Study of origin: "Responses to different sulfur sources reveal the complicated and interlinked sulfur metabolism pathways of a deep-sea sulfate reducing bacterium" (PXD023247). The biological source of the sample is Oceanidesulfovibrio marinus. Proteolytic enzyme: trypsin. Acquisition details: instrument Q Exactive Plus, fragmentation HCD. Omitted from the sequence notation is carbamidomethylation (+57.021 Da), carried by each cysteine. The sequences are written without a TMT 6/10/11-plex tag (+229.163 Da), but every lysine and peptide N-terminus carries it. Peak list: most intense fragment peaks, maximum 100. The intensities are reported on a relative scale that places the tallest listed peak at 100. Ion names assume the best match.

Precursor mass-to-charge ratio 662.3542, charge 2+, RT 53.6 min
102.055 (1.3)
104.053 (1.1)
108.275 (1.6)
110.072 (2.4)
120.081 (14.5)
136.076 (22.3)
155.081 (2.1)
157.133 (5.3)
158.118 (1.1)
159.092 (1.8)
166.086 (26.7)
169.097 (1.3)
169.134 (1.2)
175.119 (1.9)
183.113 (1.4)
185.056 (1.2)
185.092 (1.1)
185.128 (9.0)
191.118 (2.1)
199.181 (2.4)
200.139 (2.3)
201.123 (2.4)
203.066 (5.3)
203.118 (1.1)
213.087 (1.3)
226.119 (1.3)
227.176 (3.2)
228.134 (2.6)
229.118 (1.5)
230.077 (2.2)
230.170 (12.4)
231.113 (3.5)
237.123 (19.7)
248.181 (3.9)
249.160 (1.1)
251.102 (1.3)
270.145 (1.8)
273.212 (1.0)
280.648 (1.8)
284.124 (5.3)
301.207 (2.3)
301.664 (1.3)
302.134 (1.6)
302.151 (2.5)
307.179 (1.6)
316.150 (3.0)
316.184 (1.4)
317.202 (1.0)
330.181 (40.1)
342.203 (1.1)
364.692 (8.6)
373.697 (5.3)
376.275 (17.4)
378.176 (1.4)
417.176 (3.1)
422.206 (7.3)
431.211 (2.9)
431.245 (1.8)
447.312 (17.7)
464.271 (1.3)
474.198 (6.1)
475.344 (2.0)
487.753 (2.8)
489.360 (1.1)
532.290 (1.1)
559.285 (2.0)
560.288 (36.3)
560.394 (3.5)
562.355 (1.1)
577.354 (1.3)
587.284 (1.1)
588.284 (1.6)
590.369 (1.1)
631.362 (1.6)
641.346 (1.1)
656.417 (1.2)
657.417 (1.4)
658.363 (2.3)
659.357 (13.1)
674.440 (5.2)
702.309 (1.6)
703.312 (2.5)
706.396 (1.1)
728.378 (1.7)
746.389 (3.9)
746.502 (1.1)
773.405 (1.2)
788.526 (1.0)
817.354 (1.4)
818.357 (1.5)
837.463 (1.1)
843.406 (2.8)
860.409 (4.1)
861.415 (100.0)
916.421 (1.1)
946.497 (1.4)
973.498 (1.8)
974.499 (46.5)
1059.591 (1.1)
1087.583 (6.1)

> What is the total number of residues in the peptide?
11 amino acid residues.

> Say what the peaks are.
- y1, 166.086
- y2, 237.123
- b1, 317.202
- b3, 431.245
- b4, 560.288
- b5, 659.357
- b6, 746.389
- b7, 861.415
- b8, 974.499
- b9, 1087.583
- b5-18, 641.346
- b6-18, 728.378
- b7-18, 843.406
- a4, 532.290
- a5, 631.362
- a8, 946.497
- a9, 1059.591
- internal LA-28, 157.133
- internal SD-18, 185.056
- internal LA, 185.128
- internal LL-28, 199.181
- internal EV-28, 201.123
- internal SD, 203.066
- internal LL, 227.176
- internal EV, 229.118
- internal VSD-18, 284.124
- internal VSD, 302.134
- internal EVS, 316.150
- internal DLL, 342.203
- E immonium, 102.055
- F immonium, 120.081
- intact tag, 230.170

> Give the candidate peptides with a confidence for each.
SGGEVSDLLAF [0.99]

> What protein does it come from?
Uncharacterized protein (E8L03_09630, A0ABX6NEY7), residues 22 to 32; the same sequence is also encoded elsewhere (other genes: 1).

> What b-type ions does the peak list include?
b1, b3, b4, b5, b6, b7, b8 and b9.

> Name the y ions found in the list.
y1 and y2.